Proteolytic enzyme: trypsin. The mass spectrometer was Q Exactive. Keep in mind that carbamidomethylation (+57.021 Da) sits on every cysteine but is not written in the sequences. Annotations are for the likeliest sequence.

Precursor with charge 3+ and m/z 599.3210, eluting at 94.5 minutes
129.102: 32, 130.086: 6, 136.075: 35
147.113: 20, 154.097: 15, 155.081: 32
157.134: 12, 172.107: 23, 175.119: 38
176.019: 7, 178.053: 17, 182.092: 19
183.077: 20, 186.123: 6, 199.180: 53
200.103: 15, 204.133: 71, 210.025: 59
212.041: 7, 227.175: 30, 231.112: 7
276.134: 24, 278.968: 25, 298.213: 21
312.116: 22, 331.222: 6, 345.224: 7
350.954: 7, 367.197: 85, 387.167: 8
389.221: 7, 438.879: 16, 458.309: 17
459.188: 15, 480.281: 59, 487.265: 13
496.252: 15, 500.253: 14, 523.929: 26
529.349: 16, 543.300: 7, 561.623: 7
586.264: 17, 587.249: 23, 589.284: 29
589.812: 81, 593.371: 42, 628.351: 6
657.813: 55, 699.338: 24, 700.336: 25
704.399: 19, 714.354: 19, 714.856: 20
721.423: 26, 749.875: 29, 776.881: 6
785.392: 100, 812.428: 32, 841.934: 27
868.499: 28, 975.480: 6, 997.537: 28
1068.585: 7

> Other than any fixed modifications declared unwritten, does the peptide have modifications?
No modification to report.

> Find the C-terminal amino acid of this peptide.
Arginine, written R.

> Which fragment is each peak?
175.12 = y1 +R, 331.22 = y2 +R, 628.35 = y5 +PAE, 496.25 = y8 2+ +EAY, 589.28 = y10 2+ +AD, 657.81 = y11 2+ +H, 714.35 = y12 2+ +L, 749.88 = y13 2+ +A, 500.25 = y13 3+, 785.39 = y14 2+ +A, 523.93 = y14 3+, 841.93 = y15 2+ +L, 561.62 = y15 3+, 227.18 = b2 +LL, 298.21 = b3 +A, 776.88 = y14-NH3 2+, 199.18 = a2, 136.08 = imm(Y), 714.86 = y12 2+ iso1

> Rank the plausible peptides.
LLAALHADEAYPAERR (prob. 99%)
Further peaks fit a co-eluting peptide: QAEFQILYGK (2+), giving 147.11 = y1, 200.10 = b2, 204.13 = y2, 367.20 = y3, 480.28 = y4, 721.42 = y6, 868.50 = y7, 997.54 = y8